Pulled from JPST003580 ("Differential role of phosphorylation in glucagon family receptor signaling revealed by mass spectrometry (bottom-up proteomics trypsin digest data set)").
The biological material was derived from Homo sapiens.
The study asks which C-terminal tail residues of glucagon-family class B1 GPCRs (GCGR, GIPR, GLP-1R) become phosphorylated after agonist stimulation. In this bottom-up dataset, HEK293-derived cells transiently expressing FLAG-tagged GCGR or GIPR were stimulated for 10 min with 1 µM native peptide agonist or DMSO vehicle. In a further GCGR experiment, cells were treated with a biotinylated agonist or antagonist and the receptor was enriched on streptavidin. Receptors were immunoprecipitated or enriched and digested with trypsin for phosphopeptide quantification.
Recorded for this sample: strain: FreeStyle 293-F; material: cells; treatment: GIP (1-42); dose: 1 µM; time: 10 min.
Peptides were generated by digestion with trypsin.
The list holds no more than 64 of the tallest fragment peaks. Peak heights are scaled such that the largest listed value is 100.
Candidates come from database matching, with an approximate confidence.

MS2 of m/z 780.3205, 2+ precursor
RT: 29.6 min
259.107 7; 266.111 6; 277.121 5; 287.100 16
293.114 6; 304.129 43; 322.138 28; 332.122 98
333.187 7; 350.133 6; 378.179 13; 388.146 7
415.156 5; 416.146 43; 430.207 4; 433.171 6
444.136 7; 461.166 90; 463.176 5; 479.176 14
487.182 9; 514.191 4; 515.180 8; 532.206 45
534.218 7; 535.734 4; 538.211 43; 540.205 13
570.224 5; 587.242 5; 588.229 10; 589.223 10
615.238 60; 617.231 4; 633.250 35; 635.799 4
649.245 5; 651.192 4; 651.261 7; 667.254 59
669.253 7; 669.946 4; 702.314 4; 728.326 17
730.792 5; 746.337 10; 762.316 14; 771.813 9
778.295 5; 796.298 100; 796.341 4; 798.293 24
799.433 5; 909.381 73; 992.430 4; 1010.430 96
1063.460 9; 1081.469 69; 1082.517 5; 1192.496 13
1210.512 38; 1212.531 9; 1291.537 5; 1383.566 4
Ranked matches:
1) E(+57.02)YEATLEEC(+57.02)C(+57.02)AK, probability 0.25
2) (+57.02)-EYEATLEEC(+57.02)C(+57.02)AK, probability 0.20
Precursor neutral mass: 1558.626 Da
Interpreted peaks (top candidate):
y6	796.298
b2-H2O	332.122
y8	1010.430
b3-H2O	461.166
y7	909.381
y9	1081.469
y5	667.254
b4-H2O	532.206
y4	538.211
y10	1210.512
b5-H2O	633.250
a2	322.138
b3	479.176
y10-H2O	1192.496
y3	378.179
b6-H2O	746.337
y9-H2O	1063.460
precursor-NH3++	771.813
b5	651.261
b2	350.133
int(YE)	293.114
y5-H2O	649.245
y6-H2O	778.295
y8-H2O	992.430